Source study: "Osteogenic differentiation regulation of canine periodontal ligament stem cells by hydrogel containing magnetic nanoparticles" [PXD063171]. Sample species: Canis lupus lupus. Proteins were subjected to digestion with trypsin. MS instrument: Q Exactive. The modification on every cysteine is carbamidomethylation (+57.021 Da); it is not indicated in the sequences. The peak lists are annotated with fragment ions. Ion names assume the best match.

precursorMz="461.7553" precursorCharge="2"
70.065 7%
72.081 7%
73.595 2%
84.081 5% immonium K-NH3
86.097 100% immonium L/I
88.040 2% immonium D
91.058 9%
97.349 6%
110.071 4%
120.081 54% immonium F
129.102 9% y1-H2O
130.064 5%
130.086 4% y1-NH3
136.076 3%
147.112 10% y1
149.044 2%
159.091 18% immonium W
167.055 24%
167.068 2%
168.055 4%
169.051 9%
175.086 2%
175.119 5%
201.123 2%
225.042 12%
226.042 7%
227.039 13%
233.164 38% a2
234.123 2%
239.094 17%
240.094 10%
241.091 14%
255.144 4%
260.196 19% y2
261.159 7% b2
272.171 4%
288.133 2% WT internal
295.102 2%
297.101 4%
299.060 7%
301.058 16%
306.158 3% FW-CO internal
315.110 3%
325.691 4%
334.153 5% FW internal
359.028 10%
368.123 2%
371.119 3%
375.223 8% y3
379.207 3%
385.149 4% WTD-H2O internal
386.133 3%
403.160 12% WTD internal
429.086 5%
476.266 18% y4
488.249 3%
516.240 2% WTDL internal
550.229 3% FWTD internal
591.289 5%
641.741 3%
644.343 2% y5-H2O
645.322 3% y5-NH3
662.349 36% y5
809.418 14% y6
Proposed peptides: {"LFWTDLK": 0.99}
Theoretical neutral mass: 921.4960 Da; Explained intensity: 60%; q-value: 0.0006; Neutral mass: 921.496 Da